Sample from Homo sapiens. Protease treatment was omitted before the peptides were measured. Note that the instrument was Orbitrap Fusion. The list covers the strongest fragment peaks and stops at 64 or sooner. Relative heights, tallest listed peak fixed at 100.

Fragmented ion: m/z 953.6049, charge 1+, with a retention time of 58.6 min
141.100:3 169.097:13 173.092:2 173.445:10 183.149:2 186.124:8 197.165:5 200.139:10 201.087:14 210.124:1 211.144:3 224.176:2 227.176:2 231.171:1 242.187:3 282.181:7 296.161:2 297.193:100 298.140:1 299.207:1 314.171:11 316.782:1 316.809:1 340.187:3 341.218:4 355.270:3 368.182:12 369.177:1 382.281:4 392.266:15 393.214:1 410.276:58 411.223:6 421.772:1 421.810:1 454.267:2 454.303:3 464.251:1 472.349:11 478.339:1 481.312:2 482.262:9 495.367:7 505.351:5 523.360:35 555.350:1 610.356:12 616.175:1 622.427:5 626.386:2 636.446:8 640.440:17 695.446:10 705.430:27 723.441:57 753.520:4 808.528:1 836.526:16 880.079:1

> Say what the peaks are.
231.17: y2, 472.35: y4, 640.44: y6, 753.52: y7, 201.09: b2, 314.17: b3, 411.22: b4, 482.26: b5, 610.36: b6, 723.44: b7, 836.53: b8, 393.21: b4-H2O, 464.25: b5-H2O, 705.43: b7-H2O, 173.09: a2, 454.27: a5, 695.45: a7, 808.53: a8, 282.18: int. LPA, 297.19: int. PAK, 340.19: int. ELP, 355.27: int. KIL, 410.28: int. LPAK, 523.36: int. PAKIL

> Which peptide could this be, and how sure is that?
AELPAKILV (confidence 99%)

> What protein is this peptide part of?
Outer kinetochore KNL1 complex subunit ZWINT (ZWINT, O95229), residues 32 to 40.

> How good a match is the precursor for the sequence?
Theory gives m/z 953.6030; the error is then +2.0 ppm.